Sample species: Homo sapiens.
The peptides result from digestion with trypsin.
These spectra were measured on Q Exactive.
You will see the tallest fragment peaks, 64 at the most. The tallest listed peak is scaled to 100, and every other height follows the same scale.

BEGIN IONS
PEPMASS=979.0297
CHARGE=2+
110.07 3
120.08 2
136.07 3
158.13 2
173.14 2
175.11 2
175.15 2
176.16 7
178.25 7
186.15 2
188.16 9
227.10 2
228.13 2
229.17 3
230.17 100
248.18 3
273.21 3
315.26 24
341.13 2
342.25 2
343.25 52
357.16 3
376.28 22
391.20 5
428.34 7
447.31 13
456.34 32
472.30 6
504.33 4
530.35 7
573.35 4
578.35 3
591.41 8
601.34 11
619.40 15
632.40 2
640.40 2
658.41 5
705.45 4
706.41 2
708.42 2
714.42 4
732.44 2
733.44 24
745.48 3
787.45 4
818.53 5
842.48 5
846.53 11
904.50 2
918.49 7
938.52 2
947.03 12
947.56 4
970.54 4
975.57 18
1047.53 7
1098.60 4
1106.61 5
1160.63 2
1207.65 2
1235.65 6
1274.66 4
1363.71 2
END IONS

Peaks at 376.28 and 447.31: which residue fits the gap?
Difference 71.03, in line with alanine (A) (residue mass 71.04).

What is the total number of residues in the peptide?
It has 12 residues.

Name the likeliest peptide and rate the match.
[TMT6plex]-LLYNLEMEQM[Oxidation]AK[TMT6plex]
Posterior probability: 85%
Close rivals: [TMT6plex]-LLYNLEM[Oxidation]EQMAK[TMT6plex] (confidence 15%)

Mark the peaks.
{"y1": 376.28, "y2": 447.31, "b1": 343.25, "b2": 456.34, "b3": 619.40, "b4": 733.44, "b5": 846.53, "b6": 975.57, "b7": 1106.61, "b8": 1235.65, "b9": 1363.71, "y3-CH4SO": 530.35, "y4-CH4SO": 658.41, "y5-CH4SO": 787.45, "y6-CH4SO": 918.49, "y7-CH4SO": 1047.53, "y9-CH4SO": 1274.66, "a1": 315.26, "a2": 428.34, "a3": 591.41, "a4": 705.45, "a5": 818.53, "a8": 1207.65, "precursor-CH4SO(2+)": 947.03, "NL internal": 228.13, "LYN internal": 391.20, "whole tag": 230.17}

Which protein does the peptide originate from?
Brefeldin A-inhibited guanine nucleotide-exchange protein 1 (ARFGEF1, Q9Y6D6), residues 909 to 920; the same sequence is also encoded elsewhere (other genes: 1).